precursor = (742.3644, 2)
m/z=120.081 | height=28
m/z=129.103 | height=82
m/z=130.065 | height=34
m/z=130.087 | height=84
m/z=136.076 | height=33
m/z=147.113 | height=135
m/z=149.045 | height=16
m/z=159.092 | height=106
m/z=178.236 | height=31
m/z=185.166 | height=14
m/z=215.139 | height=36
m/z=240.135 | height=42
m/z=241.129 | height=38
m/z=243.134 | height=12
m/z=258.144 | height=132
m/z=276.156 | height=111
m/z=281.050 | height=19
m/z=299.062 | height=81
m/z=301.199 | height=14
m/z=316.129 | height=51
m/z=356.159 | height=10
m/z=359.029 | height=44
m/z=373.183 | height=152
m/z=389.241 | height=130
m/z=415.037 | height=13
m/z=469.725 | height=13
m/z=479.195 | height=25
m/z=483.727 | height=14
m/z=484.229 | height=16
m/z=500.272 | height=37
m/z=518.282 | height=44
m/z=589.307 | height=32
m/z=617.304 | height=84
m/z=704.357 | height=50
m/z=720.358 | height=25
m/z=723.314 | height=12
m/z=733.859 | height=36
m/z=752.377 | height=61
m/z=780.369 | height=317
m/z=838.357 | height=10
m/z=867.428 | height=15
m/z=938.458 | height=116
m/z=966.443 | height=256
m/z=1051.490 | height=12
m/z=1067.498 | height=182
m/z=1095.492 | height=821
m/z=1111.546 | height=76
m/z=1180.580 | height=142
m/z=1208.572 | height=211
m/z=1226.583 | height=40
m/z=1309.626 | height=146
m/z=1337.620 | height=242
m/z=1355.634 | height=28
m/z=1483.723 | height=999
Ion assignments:
147.11,y1 +K
276.16,y2 +E
389.24,y3 +L
518.28,y4 +E
704.36,y5 +W
867.43,y6 +Y
1111.55,y8 +PF
1226.58,y9 +D
373.18,b3 +TRD
617.30,b5 +PF
780.37,b6 +Y
966.44,b7 +W
483.73,b7²⁺
1095.49,b8 +E
1208.57,b9 +L
1337.62,b10 +E
129.10,y1-H2O
130.09,y1-NH3
258.14,y2-H2O
500.27,y4-H2O
241.13,b2-NH3
356.16,b3-NH3
589.31,a5
752.38,a6
938.46,a7
1067.50,a8
1180.58,a9
1309.63,a10
733.86,prec-NH3²⁺
1483.72,prec
215.14,EL-CO internal
243.13,EL internal
316.13,WE internal
479.20,YWE internal
723.31,PFYWE internal
120.08,Imm-F
136.08,Imm-Y
159.09,Imm-W
484.23,b7²⁺ iso1
Hits:
1) TRDPFYWELEK (almost certain, 99%)
Theoretical neutral mass: 1482.7143 Da | Precursor error: -0.1 ppm | Matched intensity: 93% | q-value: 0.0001 | Measured neutral mass: 1482.714 Da | Order not fixed by the main ion series: T1-R2, P4-F5

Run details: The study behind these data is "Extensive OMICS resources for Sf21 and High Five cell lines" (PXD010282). Species in the dataset: Spodoptera frugiperda and Trichoplusia ni. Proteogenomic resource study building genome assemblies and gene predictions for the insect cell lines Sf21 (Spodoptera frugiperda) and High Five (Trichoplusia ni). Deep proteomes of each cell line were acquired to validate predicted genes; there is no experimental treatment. Sample conditions: strain: High Five; material: cells; extract: tryptic peptides, high pH reversed-phase prefractionated; method: MaxQuant Andromeda peak list, HCD FTMS. Proteins were proteolysed with trypsin. Where isotope peaks gave a fragment's charge, it was converted to its singly charged m/z.